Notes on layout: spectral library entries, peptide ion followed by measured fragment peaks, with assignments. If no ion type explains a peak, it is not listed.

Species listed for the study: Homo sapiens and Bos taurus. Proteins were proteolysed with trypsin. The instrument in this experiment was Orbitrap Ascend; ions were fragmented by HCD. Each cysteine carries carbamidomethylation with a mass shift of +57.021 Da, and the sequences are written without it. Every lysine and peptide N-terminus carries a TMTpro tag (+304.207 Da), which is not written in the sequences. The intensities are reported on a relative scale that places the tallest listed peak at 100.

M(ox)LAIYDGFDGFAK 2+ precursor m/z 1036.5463
  451.313: 94.8 = y1
  522.355: 31.3 = y2
  565.333: 26.5 = b2
  636.360: 45.5 = b3
  726.440: 56.9 = y4
  749.451: 35.7 = b4
  1027.556: 100.0 = b6
  1045.567: 78.9 = y7
ID confidence: 0.99

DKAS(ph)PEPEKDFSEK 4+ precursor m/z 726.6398
  305.212: 17.6 = cleaved tag
  420.238: 15.4 = b1
  451.316: 13.8 = y1
  496.800: 88.6 = b4-H3PO4++
  580.357: 5.2 = y2
  609.846: 15.5 = b6-H3PO4++
  658.830: 10.2 = b6++
  667.387: 7.8 = y3
  702.144: 95.3 = prec-H3PO4++++
  702.395: 100.0 = prec-H3PO4++++ 13C
  722.384: 8.9 = prec-NH3++++
  722.635: 6.9 = prec-NH3++++ 13C
  794.441: 34.3 = y8++
  814.456: 15.5 = y4
  907.486: 47.2 = y10++
  992.594: 6.9 = b4-H3PO4
ID confidence: 0.99

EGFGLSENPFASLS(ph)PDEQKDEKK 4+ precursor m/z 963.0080
  120.080: 19.9 = immonium F
  305.211: 32.1 = cleaved tag
  316.163: 10.3 = internal PFA
  331.121: 10.3 = internal SEN
  434.253: 14.1 = b1
  451.314: 34.8 = y1
  491.275: 12.5 = b2
  506.829: 18.6 = y3++
  638.343: 23.9 = b3
  677.054: 64.6 = y9+++
  695.363: 37.4 = b4
  808.442: 46.9 = b5
  895.477: 25.1 = b6
  904.493: 10.3 = y15+++
  938.508: 27.7 = prec-H3PO4++++
  938.757: 100.0 = prec-H3PO4++++ 13C
  939.004: 97.4 = prec-H3PO4++++ 13C2
  958.741: 10.0 = prec-NH3++++
  958.995: 10.9 = prec-NH3++++ 13C
  1012.661: 11.0 = y3
  1015.084: 22.1 = y9++
  1024.518: 27.1 = b7
  1106.131: 18.0 = y11-H3PO4++
  1106.631: 28.4 = y11-H3PO4++ 13C
  1138.558: 92.0 = b8
  1149.643: 32.8 = y12-H3PO4++
  1185.163: 25.0 = y13-H3PO4++
  1198.632: 12.2 = y12++
  1307.225: 18.6 = y15-H3PO4++
  1453.719: 9.8 = b11
  1454.735: 10.3 = b11 13C
  1540.758: 10.1 = b12
  1722.850: 11.7 = b14-H3PO4
ID confidence: 0.98

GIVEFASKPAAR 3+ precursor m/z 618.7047
  175.118: 100.0 = y1
  305.211: 59.3 = cleaved tag
  362.227: 30.4 = b1
  397.217: 42.4 = y4-NH3
  414.241: 87.2 = y4
  467.285: 23.4 = y6++
  475.322: 60.5 = b2
  574.379: 37.9 = b3
  576.342: 96.0 = y8++
  612.693: 44.0 = prec-H2O+++
  690.403: 46.3 = y10++
  703.421: 98.3 = b4
  720.932: 95.6 = b8++
  840.490: 41.8 = b11++
  840.985: 49.1 = b11++ 13C
  933.571: 34.1 = y6
  1004.622: 46.2 = y7
  1151.681: 44.5 = y8
  1280.714: 41.5 = y9
  1379.793: 43.1 = y10
ID confidence: 0.99

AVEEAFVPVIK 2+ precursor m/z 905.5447
  305.215: 21.8 = cleaved tag
  348.250: 8.4 = a1
  376.248: 26.9 = b1
  451.315: 59.4 = y1
  475.315: 18.1 = b2
  564.405: 20.0 = y2
  604.363: 18.6 = b3
  733.403: 21.3 = b4
  760.518: 100.0 = y4
  804.430: 29.5 = b5
  859.574: 16.3 = y5
  923.512: 10.1 = a6
  951.510: 41.7 = b6
  1006.641: 8.2 = y6
  1050.578: 65.2 = b7
ID confidence: 0.99